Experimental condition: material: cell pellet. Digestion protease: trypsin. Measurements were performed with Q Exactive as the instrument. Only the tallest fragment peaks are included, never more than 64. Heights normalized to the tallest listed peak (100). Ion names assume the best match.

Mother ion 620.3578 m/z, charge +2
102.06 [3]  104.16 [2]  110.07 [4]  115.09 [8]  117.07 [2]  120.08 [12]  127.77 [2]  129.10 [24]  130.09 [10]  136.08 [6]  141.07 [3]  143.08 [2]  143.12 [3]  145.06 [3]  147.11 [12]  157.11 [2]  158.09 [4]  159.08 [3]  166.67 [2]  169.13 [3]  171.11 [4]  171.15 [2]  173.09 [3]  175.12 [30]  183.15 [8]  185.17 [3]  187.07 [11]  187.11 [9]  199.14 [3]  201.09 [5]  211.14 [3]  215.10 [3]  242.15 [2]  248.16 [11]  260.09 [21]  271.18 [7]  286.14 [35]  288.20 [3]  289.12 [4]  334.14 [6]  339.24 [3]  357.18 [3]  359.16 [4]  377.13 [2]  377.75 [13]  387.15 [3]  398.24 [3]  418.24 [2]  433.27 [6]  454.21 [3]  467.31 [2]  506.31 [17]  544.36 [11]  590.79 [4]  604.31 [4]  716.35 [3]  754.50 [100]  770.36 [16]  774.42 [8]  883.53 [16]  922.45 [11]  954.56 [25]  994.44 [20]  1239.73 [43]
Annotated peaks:
175.12 y1
288.20 y2
544.36 y4
754.50 y6
377.75 y6^2+
187.07 b2
286.14 b3
357.18 b4
157.11 y1-H2O
158.09 y1-NH3
271.18 y2-NH3
433.27 y7-H2O^2+
159.08 a2
143.12 int(VA-CO)
171.11 int(VA)
173.09 int(AE-CO)
183.15 int(PI-CO)
187.11 int(DV-CO)
201.09 int(AE)
211.14 int(PI)
215.10 int(DV)
242.15 int(QL)
339.24 int(PIK)
102.06 immonium E
First choice: ADVAEPIKQLR
Assignment confidence: 99%
Calculated monoisotopic mass: 1238.6983 Da; Mass error: +2.2 ppm; Matched intensity: 45%; Bonds covered: 7 of 10; Source protein: Methionine--tRNA ligase (metG, A0A0B7GWC0); Precursor neutral mass: 1238.701 Da